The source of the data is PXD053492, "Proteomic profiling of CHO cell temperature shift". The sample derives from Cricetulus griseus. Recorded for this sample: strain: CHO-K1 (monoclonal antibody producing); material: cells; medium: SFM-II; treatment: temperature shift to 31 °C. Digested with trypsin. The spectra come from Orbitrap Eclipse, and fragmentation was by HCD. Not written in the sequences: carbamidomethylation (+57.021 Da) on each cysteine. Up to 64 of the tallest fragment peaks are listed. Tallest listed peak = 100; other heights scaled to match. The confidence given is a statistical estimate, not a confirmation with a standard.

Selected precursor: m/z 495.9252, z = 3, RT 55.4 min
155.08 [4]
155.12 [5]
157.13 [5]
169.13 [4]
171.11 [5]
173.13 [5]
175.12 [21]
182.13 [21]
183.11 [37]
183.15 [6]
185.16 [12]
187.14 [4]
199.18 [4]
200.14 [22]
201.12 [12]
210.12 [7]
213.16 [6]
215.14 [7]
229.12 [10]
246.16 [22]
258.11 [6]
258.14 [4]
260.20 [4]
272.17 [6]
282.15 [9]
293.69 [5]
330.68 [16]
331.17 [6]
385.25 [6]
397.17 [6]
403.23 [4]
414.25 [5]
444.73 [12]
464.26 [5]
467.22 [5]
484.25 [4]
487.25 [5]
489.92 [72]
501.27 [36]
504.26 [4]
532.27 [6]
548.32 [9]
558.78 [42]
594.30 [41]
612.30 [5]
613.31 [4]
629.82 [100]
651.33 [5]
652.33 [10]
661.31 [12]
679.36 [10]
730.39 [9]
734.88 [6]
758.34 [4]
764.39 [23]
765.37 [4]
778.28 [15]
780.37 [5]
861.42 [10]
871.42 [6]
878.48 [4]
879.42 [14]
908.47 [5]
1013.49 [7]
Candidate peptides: {"QVAADLLDREEAR": "99%"}
Chemical formula: C61H104N20O23; Mass error: -3.1 ppm; Bond coverage: 9 of 12; Organism: Cricetulus griseus
Matched peaks: 175.12 = y1, 246.16 = y2, 330.68 = y5²⁺, 444.73 = y7²⁺, 501.27 = y8²⁺, 558.78 = y9²⁺, 594.30 = y10²⁺, 629.82 = y11²⁺, 679.36 = y12²⁺, 758.34 = y6-NH3, 210.12 = b2-H2O, 282.15 = b3-NH3, 467.22 = b5-H2O, 612.30 = b11-NH3²⁺, 200.14 = a2, 489.92 = prec-H2O³⁺, 171.11 = internal VA, 258.11 = internal AAD
Another precursor seems to contribute: LDSEYPLR (2+), giving 229.12 = b2, 385.25 = y3, 548.32 = y4, 764.39 = y6, 879.42 = y7